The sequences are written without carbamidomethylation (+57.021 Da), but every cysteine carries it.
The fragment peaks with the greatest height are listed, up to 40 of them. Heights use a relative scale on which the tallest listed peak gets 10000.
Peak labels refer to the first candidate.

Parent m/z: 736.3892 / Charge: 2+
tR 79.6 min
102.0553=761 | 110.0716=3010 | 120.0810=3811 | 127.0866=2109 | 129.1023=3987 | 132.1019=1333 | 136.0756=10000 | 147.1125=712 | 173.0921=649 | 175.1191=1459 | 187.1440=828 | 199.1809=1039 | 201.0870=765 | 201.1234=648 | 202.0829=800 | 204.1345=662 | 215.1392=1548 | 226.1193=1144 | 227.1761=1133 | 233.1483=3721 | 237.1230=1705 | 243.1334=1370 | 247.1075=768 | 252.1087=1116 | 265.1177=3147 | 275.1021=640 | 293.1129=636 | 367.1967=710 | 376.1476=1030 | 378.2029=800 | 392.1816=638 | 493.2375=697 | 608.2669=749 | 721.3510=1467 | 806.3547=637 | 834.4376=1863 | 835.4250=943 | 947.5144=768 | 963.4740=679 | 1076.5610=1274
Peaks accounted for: 136.0756 imm Y, 233.1483 y2, 265.1177 internal-YT, 834.4376 b7, 237.1230 internal-YT-CO, 215.1392 y2-H2O, 721.3510 b6, 243.1334 internal-LE, 132.1019 y1, 1076.5610 b9, 227.1761 internal-IL, 199.1809 internal-IL-CO, 202.0829 b2, 378.2029 y3-H2O, 247.1075 internal-YT-H2O, 947.5144 b8, 102.0553 imm E, 608.2669 b5, 493.2375 b4, 275.1021 internal-EY-H2O, 392.1816 internal-YDI, 293.1129 internal-EY
Top candidate: SNKYDILLEYTL
Est. probability: 0.99
Not ruled out: none
Modified residues: none | Chemical formula: C68H106N14O22 | Calculated mass: 1470.7606 Da | Precursor error: +2.2 ppm | Share of listed intensity explained: 60% | Species: Dreissena polymorpha

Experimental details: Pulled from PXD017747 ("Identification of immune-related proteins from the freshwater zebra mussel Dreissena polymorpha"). Species sampled: Dreissena polymorpha. Peptides were generated by digestion with trypsin. Instrument: Q Exactive HF.